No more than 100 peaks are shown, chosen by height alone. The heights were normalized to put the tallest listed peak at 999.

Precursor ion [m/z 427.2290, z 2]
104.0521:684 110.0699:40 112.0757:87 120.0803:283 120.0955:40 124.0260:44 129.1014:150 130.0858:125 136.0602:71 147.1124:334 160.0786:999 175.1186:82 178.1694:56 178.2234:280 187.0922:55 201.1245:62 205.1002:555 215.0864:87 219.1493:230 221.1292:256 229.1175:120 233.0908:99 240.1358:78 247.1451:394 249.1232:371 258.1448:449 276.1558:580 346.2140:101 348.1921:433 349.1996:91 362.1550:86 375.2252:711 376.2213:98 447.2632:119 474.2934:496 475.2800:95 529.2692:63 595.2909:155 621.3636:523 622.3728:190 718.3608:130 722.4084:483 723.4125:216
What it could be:
1. MTFVVEK (very high, 99%)
Mods: none
Chemical formula: C39H64N8O11S
Monoisotopic mass: 852.4415 Da
Precursor mass error: +2.2 ppm
Explained intensity: 76%
Cleavages seen: 6 of 6
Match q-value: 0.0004
Order taken from the database: none
Fragment matches:
147.11: y1
276.16: y2
375.23: y3
474.29: y4
621.36: y5
722.41: y6
129.10: y1-H2O
130.09: y1-NH3
258.14: y2-H2O
215.09: b2-H2O
362.16: b3-H2O
205.10: a2
201.12: int(VE-CO)
219.15: int(FV-CO)
221.13: int(TF-CO)
229.12: int(VE)
247.15: int(FV)
249.12: int(TF)
346.21: int(FVV)
348.19: int(TFV)
447.26: int(TFVV)
104.05: Imm-M
120.08: Imm-F
622.37: y5 isotope
723.41: y6 isotope

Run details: The biological material was derived from Pyropia haitanensis. Sample conditions: material: thalli; treatment: desiccation to 5% relative water content. Cleaved with trypsin. Run on Orbitrap Fusion Lumos, fragmented with HCD.